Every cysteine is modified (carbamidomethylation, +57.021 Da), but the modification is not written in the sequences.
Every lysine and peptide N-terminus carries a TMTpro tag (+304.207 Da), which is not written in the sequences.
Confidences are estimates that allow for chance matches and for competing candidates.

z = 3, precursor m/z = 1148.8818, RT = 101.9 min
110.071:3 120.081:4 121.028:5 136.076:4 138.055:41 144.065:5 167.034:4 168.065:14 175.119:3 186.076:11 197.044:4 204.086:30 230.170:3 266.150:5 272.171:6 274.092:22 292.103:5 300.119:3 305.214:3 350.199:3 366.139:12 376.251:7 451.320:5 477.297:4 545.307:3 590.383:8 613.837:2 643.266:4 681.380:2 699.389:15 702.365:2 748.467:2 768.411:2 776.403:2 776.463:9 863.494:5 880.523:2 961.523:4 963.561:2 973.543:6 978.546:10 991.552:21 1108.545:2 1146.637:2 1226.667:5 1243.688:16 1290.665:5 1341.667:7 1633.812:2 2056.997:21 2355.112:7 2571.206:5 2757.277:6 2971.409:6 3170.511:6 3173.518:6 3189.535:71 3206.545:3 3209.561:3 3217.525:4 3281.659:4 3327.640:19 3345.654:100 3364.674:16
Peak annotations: 120.081 [immonium F], 136.076 [immonium Y], 175.119 [y1], 266.150 [int PPA], 272.171 [y2], 300.119 [int PSD], 305.214 [whole tag], 350.199 [y6^2], 376.251 [b1], 477.297 [b2], 590.383 [b3], 643.266 [int PSDSQQ], 681.380 [y6-H2O], 699.389 [y6], 702.365 [y13-H3PO4^2], 748.467 [a4], 768.411 [y7-H3PO4], 776.463 [b4], 863.494 [b5], 963.561 [a6], 973.543 [b6-H2O], 978.546 [y9-H3PO4], 991.552 [b6], 1146.637 [y11-H3PO4], 1243.688 [y12-H3PO4], 1290.665 [b9], 1341.667 [y12], 1633.812 [b12], 2056.997 [y18-H3PO4], 2571.206 [y23-H3PO4], 2757.277 [y24-H3PO4], 2971.409 [y26-H3PO4]
Leading candidate: ATLWSQPSDSQQYFCPPAPLS[+79.9663]PSSRPR, 99%
Modifications: phosphorylation on S21 | Calculated monoisotopic mass: 3443.6294 Da | Precursor mass error: -1.7 ppm | Cleavages seen: 12 of 26 | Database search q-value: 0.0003 | Source protein: Septin-4 (Septin4, A0A096MJN4) | Protein positions: 61-87 | Organism: Rattus norvegicus | Residues the ladder does not order: P7-D9, S10-Q12, Y13-C15, P16-S21, P22-R25

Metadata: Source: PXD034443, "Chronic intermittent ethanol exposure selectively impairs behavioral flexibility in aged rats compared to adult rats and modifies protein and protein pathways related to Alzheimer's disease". Species sampled: Rattus norvegicus. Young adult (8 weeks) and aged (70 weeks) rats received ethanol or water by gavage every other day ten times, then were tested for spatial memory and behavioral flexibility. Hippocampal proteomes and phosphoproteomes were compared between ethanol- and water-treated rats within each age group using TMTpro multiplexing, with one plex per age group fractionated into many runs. Sample details: material: hippocampus; time: young adult (8 weeks old at start); extract: phosphopeptide enrichment; tmt mix: ethanol gavage and water gavage rats; fraction: 3. Protease: trypsin. Recorded on Q Exactive HF.